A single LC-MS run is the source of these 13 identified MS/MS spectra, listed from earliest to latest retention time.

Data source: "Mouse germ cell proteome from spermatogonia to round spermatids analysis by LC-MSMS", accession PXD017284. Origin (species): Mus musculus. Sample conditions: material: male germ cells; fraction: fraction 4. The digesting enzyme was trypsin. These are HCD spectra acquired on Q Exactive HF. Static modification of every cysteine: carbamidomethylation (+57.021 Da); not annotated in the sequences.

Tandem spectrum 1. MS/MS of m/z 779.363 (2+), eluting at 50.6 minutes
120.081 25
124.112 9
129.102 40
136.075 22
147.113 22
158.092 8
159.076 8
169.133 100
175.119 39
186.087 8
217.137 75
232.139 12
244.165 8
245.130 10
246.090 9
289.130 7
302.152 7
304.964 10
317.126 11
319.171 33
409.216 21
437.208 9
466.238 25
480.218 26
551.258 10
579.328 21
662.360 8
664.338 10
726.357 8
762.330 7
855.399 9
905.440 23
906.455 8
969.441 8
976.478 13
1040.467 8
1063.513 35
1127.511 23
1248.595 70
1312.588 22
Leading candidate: IMGGASANEM(+15.99)LFSGR at M+1
Confidence: confident
Mods: oxidation on M10 | Theoretical neutral mass: 1555.7123 Da | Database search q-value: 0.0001 | Source protein: Chromodomain Y-like protein (Cdyl, Q9WTK2) | Residues: 488-502
Peak identities: 175.119: y1+ +R, 232.139: y2+ +G, 319.171: y3+ +S, 466.238: y4+ +F, 726.357: y6+ +M(+15.99)L, 855.399: y7+ +E, 969.441: y8+ +N, 1127.511: y10+ +SA, 1312.588: y13+ +GGA, 245.130: b2+ +IM, 302.152: b3+ +G, 158.092: y1-NH3+, 662.360: y6-CH4SO+, 905.440: y8-CH4SO+, 976.478: y9-CH4SO+, 1063.513: y10-CH4SO+, 1248.595: y13-CH4SO+, 217.137: a2+, 159.076: int AS, 186.087: int AN, 246.090: int MGG, 317.126: int MGGA, 120.081: imm F

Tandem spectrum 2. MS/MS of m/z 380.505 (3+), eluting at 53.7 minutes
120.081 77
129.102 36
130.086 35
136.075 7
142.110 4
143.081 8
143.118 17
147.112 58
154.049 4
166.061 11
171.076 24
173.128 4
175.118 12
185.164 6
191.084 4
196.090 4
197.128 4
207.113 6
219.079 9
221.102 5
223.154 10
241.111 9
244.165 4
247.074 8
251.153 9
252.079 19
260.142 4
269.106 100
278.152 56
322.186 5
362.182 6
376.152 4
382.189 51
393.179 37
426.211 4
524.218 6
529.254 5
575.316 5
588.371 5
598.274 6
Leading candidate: MHIFSMN(+0.98)MK
Confidence: confident
Mods: deamidation on N7 | Theoretical neutral mass: 1138.4973 Da | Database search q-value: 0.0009 | Source protein: SUMO-activating enzyme subunit 2 (Uba2, Q9Z1F9) | Residues: 361-369
Peak identities: 147.112: y1+ +K, 278.152: y2+ +M, 393.179: y3+ +N(+0.98), 524.218: y4+ +M, 269.106: b2+ +MH, 382.189: b3+ +I, 529.254: b4+ +F, 129.102: y1-H2O+, 130.086: y1-NH3+, 260.142: y2-H2O+, 376.152: y3-NH3+, 598.274: b5-H2O+, 241.111: a2+, 191.084: int SM-CO, 219.079: int SM, 247.074: int MN(+0.98), 120.081: imm F

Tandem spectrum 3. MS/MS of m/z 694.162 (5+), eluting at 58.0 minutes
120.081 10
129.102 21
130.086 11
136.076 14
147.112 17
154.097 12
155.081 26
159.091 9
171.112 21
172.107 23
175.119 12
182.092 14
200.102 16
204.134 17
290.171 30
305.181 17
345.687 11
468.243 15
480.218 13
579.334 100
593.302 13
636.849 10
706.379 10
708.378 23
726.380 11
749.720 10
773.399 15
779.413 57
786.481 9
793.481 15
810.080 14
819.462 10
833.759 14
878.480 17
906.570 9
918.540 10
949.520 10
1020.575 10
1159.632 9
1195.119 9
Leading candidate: QAPTASPASSAGHAVEVRPGLYLGGAAAVAEPGHLR at M+1
Confidence: probable
Mods: none | Theoretical neutral mass: 3464.7913 Da | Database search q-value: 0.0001 | Source protein: Dual specificity protein phosphatase 12 (Dusp12, Q9D0T2) | Residues: 14-49
Peak identities: 175.119: y1+ +R, 579.334: y5+, 290.171: y5++, 708.378: y6+ +E, 779.413: y7+ +A, 878.480: y8+ +V, 949.520: y9+ +A, 200.102: b2+ +QA, 773.399: b24+++, 345.687: y6-H2O++, 182.092: b2-H2O+, 172.107: a2+, 155.081: int PG, 171.112: int AV, 136.076: imm Y

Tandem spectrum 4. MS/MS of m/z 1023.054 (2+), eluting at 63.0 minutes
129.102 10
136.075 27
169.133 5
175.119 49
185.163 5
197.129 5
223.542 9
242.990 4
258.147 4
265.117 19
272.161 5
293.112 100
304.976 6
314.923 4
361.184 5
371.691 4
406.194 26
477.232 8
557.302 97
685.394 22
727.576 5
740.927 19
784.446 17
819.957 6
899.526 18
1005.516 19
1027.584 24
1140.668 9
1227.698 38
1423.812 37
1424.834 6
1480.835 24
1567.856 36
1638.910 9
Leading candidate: YEIASGPVSLQTLKPVADR at M+1
Confidence: confident
Mods: none | Theoretical neutral mass: 2043.1001 Da | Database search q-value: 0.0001 | Source protein: WD repeat-containing protein WRAP73 (Wrap73, Q9JM98) | Residues: 308-326
Peak identities: 175.119: y1+ +R, 361.184: y3+ +AD, 557.302: y5+ +PV, 685.394: y6+ +K, 899.526: y8+ +TL, 1027.584: y9+ +Q, 1140.668: y10+ +L, 1227.698: y11+ +S, 1423.812: y13+ +PV, 1480.835: y14+ +G, 740.927: y14++, 1567.856: y15+ +S, 784.446: y15++, 1638.910: y16+ +A, 819.957: y16++, 293.112: b2+ +YE, 406.194: b3+ +I, 477.232: b4+ +A, 265.117: a2+, 169.133: int PV-CO, 197.129: int PV, 272.161: int IAS, 136.075: imm Y

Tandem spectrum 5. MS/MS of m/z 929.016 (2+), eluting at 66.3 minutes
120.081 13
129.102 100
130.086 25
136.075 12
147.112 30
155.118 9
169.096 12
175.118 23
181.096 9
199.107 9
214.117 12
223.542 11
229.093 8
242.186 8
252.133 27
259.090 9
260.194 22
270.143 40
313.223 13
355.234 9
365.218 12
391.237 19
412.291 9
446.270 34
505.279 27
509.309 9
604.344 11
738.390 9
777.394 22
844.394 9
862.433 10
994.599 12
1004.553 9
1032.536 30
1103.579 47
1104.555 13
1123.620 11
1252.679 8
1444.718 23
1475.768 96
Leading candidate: KLAVNNIAGIEEVNMIK at M+1
Confidence: confident
Mods: none | Theoretical neutral mass: 1855.0237 Da | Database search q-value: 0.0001 | Source protein: Transcription factor BTF3 homolog 4 (Btf3l4, Q9CQH7) | Residues: 45-61
Peak identities: 147.112: y1+ +K, 260.194: y2+ +I, 391.237: y3+ +M, 505.279: y4+ +N, 604.344: y5+ +V, 862.433: y7+ +EE, 1032.536: y9+ +GI, 1103.579: y10+ +A, 242.186: b2+ +KL, 313.223: b3+ +A, 412.291: b4+ +V, 994.599: b10+, 1252.679: b12+ +EE, 129.102: y1-H2O+, 130.086: y1-NH3+, 509.309: b5-NH3+, 355.234: int IAGI

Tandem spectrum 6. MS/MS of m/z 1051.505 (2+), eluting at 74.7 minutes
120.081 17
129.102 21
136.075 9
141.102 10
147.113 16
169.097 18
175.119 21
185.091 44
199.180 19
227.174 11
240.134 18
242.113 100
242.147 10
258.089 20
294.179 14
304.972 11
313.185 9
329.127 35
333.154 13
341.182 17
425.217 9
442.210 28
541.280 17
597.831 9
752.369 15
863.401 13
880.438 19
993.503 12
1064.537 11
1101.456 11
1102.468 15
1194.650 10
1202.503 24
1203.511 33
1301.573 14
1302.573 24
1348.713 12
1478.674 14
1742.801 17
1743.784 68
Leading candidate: LLQGFSEDM(+15.99)AIQAQQMFK at M+1
Confidence: probable
Mods: oxidation on M9 | Theoretical neutral mass: 2100.0020 Da | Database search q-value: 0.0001 | Source protein: Histone acetyltransferase type B catalytic subunit (Hat1, Q8BY71) | Residues: 302-319
Peak identities: 147.113: y1+ +K, 294.179: y2+ +F, 425.217: y3+ +M, 752.369: y6+ +AQQ, 880.438: y7+ +Q, 993.503: y8+ +I, 1064.537: y9+ +A, 227.174: b2+ +LL, 129.102: y1-H2O+, 863.401: y7-NH3+, 1478.674: y13-CH4SO+, 199.180: a2+, 120.081: imm F

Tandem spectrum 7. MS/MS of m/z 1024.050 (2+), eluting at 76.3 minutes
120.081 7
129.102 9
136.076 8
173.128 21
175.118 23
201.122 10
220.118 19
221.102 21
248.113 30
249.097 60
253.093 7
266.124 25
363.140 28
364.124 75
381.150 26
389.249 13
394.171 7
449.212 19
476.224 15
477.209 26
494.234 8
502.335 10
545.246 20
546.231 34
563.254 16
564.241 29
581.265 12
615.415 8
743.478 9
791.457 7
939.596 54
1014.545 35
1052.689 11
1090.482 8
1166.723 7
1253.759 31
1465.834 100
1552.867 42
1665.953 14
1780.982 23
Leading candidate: QHDLSPDSNLPVQLLTIR at M+1
Confidence: confident
Mods: none | Theoretical neutral mass: 2045.0906 Da | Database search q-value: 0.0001 | Source protein: E3 ubiquitin-protein ligase TM129 (Tmem129, Q8K304) | Residues: 196-213
Peak identities: 175.118: y1+ +R, 389.249: y3+ +TI, 502.335: y4+ +L, 615.415: y5+ +L, 743.478: y6+ +Q, 939.596: y8+ +PV, 1052.689: y9+ +L, 1166.723: y10+ +N, 1253.759: y11+ +S, 1465.834: y13+ +PD, 1552.867: y14+ +S, 1665.953: y15+ +L, 1780.982: y16+ +D, 266.124: b2+ +QH, 381.150: b3+ +D, 494.234: b4+ +L, 581.265: b5+ +S, 248.113: b2-H2O+, 249.097: b2-NH3+, 363.140: b3-H2O+, 364.124: b3-NH3+, 476.224: b4-H2O+, 477.209: b4-NH3+, 563.254: b5-H2O+, 564.241: b5-NH3+, 1090.482: b10-NH3+, 545.246: b10-H2O++, 1014.545: precursor-H2O++, 173.128: int LS-CO, 201.122: int LS, 253.093: int HD

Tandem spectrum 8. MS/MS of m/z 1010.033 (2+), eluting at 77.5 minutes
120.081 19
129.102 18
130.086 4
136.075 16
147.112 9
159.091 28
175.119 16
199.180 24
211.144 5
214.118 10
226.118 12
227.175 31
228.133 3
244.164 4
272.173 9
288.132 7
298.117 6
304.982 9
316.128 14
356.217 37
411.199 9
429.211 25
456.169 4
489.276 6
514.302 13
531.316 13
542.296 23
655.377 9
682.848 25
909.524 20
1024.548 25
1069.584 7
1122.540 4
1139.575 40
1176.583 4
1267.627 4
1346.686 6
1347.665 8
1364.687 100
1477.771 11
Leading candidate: LIEWLPQN(+0.98)DLLGHSNIR
Confidence: confident
Mods: deamidation on N8 | Theoretical neutral mass: 2018.0585 Da | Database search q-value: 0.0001 | Source protein: 2-hydroxyacylsphingosine 1-beta-galactosyltransferase (Ugt8, Q64676) | Residues: 337-353
Peak identities: 175.119: y1+ +R, 489.276: y4+ +SNI, 909.524: y8+, 1024.548: y9+ +D, 1139.575: y10+ +N(+0.98), 1267.627: y11+ +Q, 1364.687: y12+ +P, 682.848: y12++, 1477.771: y13+ +L, 227.175: b2+ +LI, 356.217: b3+ +E, 542.296: b4+ +W, 655.377: b5+ +L, 1122.540: y10-NH3+, 1346.686: y12-H2O+, 1347.665: y12-NH3+, 199.180: a2+, 514.302: a4+, 211.144: int LP, 226.118: int PQ, 228.133: int NI, 288.132: int EW-CO, 298.117: int EW-H2O, 316.128: int EW, 411.199: int IEW-H2O, 429.211: int IEW, 456.169: int PQN(+0.98)D, 159.091: imm W

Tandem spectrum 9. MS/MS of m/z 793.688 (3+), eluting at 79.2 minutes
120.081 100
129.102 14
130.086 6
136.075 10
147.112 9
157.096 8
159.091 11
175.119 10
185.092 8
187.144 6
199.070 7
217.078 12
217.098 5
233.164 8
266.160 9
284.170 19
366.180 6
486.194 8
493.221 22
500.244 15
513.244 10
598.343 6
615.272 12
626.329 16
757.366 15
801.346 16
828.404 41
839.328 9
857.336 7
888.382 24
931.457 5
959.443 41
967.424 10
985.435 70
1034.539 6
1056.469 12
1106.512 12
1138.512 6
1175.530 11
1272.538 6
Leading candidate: FIDHLMAMFSEAPSWDSEHK at M+1
Confidence: confident
Mods: none | Theoretical neutral mass: 2377.0507 Da | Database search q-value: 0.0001 | Source protein: Tetratricopeptide repeat protein 4 (Ttc4, Q8R3H9) | Residues: 301-320
Peak identities: 147.112: y1+ +K, 284.170: y2+ +H, 500.244: y4+ +SE, 615.272: y5+ +D, 801.346: y6+ +W, 888.382: y7+ +S, 985.435: y8+ +P, 493.221: y8++, 1056.469: y9+ +A, 1272.538: y11+ +SE, 513.244: b4+, 626.329: b5+ +L, 757.366: b6+ +M, 828.404: b7+ +A, 959.443: b8+ +M, 1106.512: b9+ +F, 129.102: y1-H2O+, 130.086: y1-NH3+, 266.160: y2-H2O+, 967.424: y8-H2O+, 1175.530: b10-H2O+, 233.164: a2+, 157.096: int PS-CO, 185.092: int PS, 486.194: int PSWD, 120.081: imm F, 159.091: imm W

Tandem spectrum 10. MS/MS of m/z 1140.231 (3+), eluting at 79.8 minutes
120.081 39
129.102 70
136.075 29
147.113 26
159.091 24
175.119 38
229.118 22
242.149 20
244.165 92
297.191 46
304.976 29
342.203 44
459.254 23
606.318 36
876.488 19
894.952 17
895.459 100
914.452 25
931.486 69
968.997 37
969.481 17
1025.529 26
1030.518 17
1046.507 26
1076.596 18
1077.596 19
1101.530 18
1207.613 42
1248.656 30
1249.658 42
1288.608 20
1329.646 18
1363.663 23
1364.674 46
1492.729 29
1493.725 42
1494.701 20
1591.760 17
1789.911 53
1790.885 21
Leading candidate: AAVSASLSNMVLAPTLQSMQQNQDPEVFSQPK at M+2
Confidence: probable
Mods: none | Theoretical neutral mass: 3415.6752 Da | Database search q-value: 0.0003 | Source protein: mRNA-decapping enzyme 1A (Dcp1a, Q91YD3) | Residues: 465-496
Peak identities: 147.113: y1+ +K, 244.165: y2+ +P, 459.254: y4+ +SQ, 606.318: y5+ +F, 931.486: y8+ +PEV, 1046.507: y9+ +D, 1288.608: y11+ +NQ, 1101.530: y19++, 242.149: b3+ +AAV, 129.102: y1-H2O+, 120.081: imm F

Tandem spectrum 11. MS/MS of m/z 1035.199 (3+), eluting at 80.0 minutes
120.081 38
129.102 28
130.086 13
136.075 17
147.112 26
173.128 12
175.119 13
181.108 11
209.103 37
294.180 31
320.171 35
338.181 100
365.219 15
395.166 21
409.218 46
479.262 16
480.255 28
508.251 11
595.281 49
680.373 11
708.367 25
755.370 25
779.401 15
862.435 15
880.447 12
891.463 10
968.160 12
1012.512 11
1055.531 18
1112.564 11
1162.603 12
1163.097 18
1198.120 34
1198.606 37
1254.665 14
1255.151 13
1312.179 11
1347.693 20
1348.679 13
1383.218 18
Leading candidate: SLHAADIATISPDQVRPIAYIDFENAFK at M+1
Confidence: probable
Mods: none | Theoretical neutral mass: 3101.5822 Da | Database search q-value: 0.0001 | Source protein: Fidgetin-like protein 1 (Fignl1, Q8BPY9) | Residues: 631-658
Peak identities: 147.112: y1+ +K, 294.180: y2+ +F, 365.219: y3+ +A, 479.262: y4+ +N, 755.370: y6+ +FE, 1055.531: y18++, 1162.603: y20++ +TI, 1198.120: y21++ +A, 1254.665: y22++ +I, 1312.179: y23++ +D, 1347.693: y24++ +A, 1383.218: y25++ +A, 968.160: y26+++ +H, 338.181: b3+ +SLH, 409.218: b4+ +A, 480.255: b5+ +A, 595.281: b6+ +D, 708.367: b7+ +I, 779.401: b8+ +A, 880.447: b9+ +T, 129.102: y1-H2O+, 130.086: y1-NH3+, 320.171: b3-H2O+, 862.435: b9-H2O+, 173.128: a2+, 680.373: a7+, 181.108: int HA-CO, 209.103: int HA, 395.166: int HAAD, 120.081: imm F, 136.075: imm Y, 1163.097: y20++ isotope

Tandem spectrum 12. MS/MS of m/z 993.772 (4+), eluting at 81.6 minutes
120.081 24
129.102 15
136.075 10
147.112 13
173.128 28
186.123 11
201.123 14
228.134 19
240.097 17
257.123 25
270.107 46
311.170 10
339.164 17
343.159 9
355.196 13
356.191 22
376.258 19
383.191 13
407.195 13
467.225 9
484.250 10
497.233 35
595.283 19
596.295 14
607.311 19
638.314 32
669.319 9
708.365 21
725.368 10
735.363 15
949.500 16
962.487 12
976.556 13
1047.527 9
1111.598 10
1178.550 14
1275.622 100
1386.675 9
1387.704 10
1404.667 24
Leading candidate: QQVQQLQILLLQAHGGTLPGDINVEPSENLQSLMEK at M+3
Confidence: probable
Mods: none | Theoretical neutral mass: 3968.0677 Da | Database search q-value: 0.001 | Source protein: Chromosome-associated kinesin KIF4 (Kif4, P33174) | Residues: 357-392
Peak identities: 147.112: y1+ +K, 407.195: y3+ +ME, 607.311: y5+ +SL, 735.363: y6+ +Q, 962.487: y8+ +NL, 1275.622: y11+ +PSE, 638.314: y11++, 1404.667: y12+ +E, 257.123: b2+ +QQ, 356.191: b3+ +V, 484.250: b4+ +Q, 129.102: y1-H2O+, 240.097: b2-NH3+, 339.164: b3-NH3+, 467.225: b4-NH3+, 595.283: b5-NH3+, 708.365: b6-NH3+, 949.500: b8-NH3+, 976.556: b18-H2O++, 1111.598: b21-NH3++, 173.128: int SL-CO, 201.123: int SL, 228.134: int QV, 270.107: int PGD, 343.159: int DIN, 383.191: int LPGD, 497.233: int PGDIN, 669.319: int PSENLQ

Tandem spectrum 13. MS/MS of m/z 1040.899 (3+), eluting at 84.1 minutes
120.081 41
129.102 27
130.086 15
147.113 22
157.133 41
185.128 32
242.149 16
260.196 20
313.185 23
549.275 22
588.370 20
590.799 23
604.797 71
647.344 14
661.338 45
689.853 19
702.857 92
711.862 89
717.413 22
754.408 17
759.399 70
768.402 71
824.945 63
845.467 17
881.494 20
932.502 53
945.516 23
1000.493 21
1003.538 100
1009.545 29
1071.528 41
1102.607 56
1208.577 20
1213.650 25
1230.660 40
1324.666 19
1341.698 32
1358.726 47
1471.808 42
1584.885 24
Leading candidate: ALQSDKEVEAHLTLLLQQVASQENTLLK at M+1
Confidence: confident
Mods: none | Theoretical neutral mass: 3118.6874 Da | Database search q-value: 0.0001 | Source protein: Structural maintenance of chromosomes protein 1B (Smc1b, Q920F6) | Residues: 987-1014
Peak identities: 147.113: y1+ +K, 260.196: y2+ +L, 588.370: y5+ +NTL, 717.413: y6+ +E, 845.467: y7+ +Q, 932.502: y8+ +S, 1003.538: y9+ +A, 1102.607: y10+ +V, 1230.660: y11+ +Q, 1358.726: y12+ +Q, 1471.808: y13+ +L, 1584.885: y14+ +L, 185.128: b2+ +AL, 313.185: b3+ +Q, 1000.493: b9+, 1071.528: b10+ +A, 1208.577: b11+ +H, 604.797: b11++, 661.338: b12++ +L, 711.862: b13++ +T, 768.402: b14++ +L, 824.945: b15++ +L, 881.494: b16++ +L, 945.516: b17++ +Q, 1009.545: b18++ +Q, 129.102: y1-H2O+, 130.086: y1-NH3+, 1341.698: y12-NH3+, 702.857: b13-H2O++, 759.399: b14-H2O++, 157.133: a2+, 242.149: int LQ